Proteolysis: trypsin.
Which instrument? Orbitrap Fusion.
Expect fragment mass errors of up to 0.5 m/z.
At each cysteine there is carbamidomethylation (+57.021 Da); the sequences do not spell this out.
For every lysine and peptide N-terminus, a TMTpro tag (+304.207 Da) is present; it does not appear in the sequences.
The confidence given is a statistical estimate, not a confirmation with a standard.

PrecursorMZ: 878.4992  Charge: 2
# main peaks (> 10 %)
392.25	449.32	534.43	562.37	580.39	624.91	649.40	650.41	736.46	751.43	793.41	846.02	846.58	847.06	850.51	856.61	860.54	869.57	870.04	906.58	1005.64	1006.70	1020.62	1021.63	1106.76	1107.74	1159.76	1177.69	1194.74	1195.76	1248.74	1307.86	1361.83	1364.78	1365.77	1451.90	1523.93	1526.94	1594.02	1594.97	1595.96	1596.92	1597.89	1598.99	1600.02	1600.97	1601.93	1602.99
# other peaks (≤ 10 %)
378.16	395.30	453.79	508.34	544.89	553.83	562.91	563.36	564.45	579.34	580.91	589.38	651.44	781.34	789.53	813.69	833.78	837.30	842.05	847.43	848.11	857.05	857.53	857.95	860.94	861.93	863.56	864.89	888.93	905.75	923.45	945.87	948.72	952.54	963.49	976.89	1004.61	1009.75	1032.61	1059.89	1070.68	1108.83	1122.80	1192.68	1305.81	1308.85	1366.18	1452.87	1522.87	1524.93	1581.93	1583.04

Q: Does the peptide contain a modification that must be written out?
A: Modifications to report: none.

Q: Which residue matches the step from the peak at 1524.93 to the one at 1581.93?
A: Peak-to-peak difference 57.00; matches glycine (G), residue mass 57.02.

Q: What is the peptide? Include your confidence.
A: SGLSSGLVTAALYGR
Match confidence: firm

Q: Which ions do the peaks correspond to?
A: 395.30 -> y3 +YGR, 508.34 -> y4 +L, 579.34 -> y5 +A, 650.41 -> y6 +A, 751.43 -> y7 +T, 850.51 -> y8 +V, 963.49 -> y9 +L, 1020.62 -> y10 +G, 1107.74 -> y11 +S, 1194.74 -> y12 +S, 1307.86 -> y13 +L, 1364.78 -> y14 +G, 392.25 -> b1 +S, 449.32 -> b2 +G, 562.37 -> b3 +L, 649.40 -> b4 +S, 736.46 -> b5 +S, 793.41 -> b6 +G, 906.58 -> b7 +L, 1005.64 -> b8 +V, 1106.76 -> b9 +T, 1177.69 -> b10 +A, 1248.74 -> b11 +A, 1361.83 -> b12 +L, 1524.93 -> b13 +Y, 1581.93 -> b14 +G, 378.16 -> y3-NH3, 1159.76 -> b10-H2O, 534.43 -> a3, 869.57 -> precursor-H2O 2+, 651.44 -> y6 isotope, 1006.70 -> b8 isotope, 1021.63 -> y10 isotope, 1108.83 -> y11 isotope, 1195.76 -> y12 isotope, 1308.85 -> y13 isotope, 1365.77 -> y14 isotope, 1583.04 -> b14 isotope

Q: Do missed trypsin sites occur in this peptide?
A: Zero missed sites.

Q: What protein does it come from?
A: Biotinidase (BTD, A0A1D5Q9Y5), residues 554 to 568; it is shared, with other genes numbering 1.